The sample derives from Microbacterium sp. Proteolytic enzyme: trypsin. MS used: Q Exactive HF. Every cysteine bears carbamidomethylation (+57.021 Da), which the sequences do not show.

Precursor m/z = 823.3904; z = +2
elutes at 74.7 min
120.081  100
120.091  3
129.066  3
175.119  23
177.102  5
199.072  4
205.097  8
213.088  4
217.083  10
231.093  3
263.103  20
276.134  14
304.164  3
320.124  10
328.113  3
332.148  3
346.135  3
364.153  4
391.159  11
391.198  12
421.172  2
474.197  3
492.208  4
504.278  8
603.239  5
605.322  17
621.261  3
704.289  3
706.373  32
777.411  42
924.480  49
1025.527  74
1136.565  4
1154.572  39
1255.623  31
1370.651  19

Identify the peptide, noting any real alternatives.
AGFDTETFATTLSER
Posterior probability: 99%

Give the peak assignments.
175.119 y1
304.164 y2
391.198 y3
504.278 y4
605.322 y5
706.373 y6
777.411 y7
924.480 y8
1025.527 y9
1154.572 y10
1255.623 y11
1370.651 y12
129.066 b2
276.134 b3
391.159 b4
492.208 b5
1136.565 y10-H2O
474.197 b5-H2O
603.239 b6-H2O
704.289 b7-H2O
177.102 internal GF-CO
199.072 internal DT-H2O
205.097 internal GF
217.083 internal DT
263.103 internal FD
320.124 internal GFD
332.148 internal TET
364.153 internal FDT
421.172 internal GFDT
120.081 immonium F

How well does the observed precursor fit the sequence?
The calculated m/z comes out at 823.3888, for an error of +1.9 ppm.

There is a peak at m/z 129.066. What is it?
The signal at m/z 129.066 corresponds to b2, namely the first 2 residues (AG), charge 1+.

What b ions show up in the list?
b2, b3, b4 and b5.